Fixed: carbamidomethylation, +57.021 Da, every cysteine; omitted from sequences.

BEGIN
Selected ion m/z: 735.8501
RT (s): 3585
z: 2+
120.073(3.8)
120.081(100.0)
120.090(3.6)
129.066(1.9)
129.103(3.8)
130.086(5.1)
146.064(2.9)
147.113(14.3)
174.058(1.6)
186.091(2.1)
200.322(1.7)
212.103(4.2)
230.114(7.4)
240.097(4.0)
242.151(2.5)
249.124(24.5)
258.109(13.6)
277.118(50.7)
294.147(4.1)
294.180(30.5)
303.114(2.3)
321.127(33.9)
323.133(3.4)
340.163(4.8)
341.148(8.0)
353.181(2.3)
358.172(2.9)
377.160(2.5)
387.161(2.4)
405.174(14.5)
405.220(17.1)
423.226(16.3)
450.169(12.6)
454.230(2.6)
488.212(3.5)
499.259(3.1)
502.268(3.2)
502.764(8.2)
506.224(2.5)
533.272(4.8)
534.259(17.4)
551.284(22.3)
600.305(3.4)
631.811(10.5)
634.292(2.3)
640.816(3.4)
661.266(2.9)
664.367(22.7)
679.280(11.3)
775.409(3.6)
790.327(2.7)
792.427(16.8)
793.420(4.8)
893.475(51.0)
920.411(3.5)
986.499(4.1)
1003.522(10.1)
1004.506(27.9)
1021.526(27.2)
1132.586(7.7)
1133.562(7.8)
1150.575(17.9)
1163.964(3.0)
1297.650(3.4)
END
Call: (+42.01)-MFEQTQIQEFK (prob. 99%)
Mods: acetylation on the N-terminus; Chemical formula: C66H99N15O21S; Calculated monoisotopic mass: 1469.6861 Da; Explained intensity: 85%; Backbone bonds with an ion: 10 of 10; Protein: Myosin regulatory light chain 2, ventricular/cardiac muscle isoform (MYL2, P10916); Organism: Homo sapiens; Neutral mass: 1469.686 Da
Identified fragments: 120.081 [imm F]; 129.103 [y_1-H2O+]; 130.086 [y_1-NH3+]; 146.064 [a_1+]; 147.113 [y_1+]; 174.058 [b_1+]; 212.103 [internal QT-H2O]; 230.114 [internal QT]; 240.097 [internal EQ-H2O]; 242.151 [internal QI]; 249.124 [internal FE-CO]; 258.109 [internal EQ]; 277.118 [internal FE]; 294.180 [y_2+]; 303.114 [b_2-H2O+]; 321.127 [b_2+]; 340.163 [internal QTQ-H2O]; 358.172 [internal QTQ]; 405.174 [internal FEQ]; 423.226 [y_3+]; 450.169 [b_3+]; 502.268 [y_8-H2O++]; 506.224 [internal FEQT]; 533.272 [y_4-H2O+]; 534.259 [y_4-NH3+]; 551.284 [y_4+]; 640.816 [y_10-NH3++]; 661.266 [b_5-H2O+]; 664.367 [y_5+]; 679.280 [b_5+]; 775.409 [y_6-NH3+]; 792.427 [y_6+]; 893.475 [y_7+]; 920.411 [b_7+]; 1003.522 [y_8-H2O+]; 1004.506 [y_8-NH3+]; 1021.526 [y_8+]; 1133.562 [y_9-NH3+]; 1150.575 [y_9+]; 1297.650 [y_10+]

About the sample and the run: Sample: Homo sapiens. Tandem mass spectra were obtained by HCD.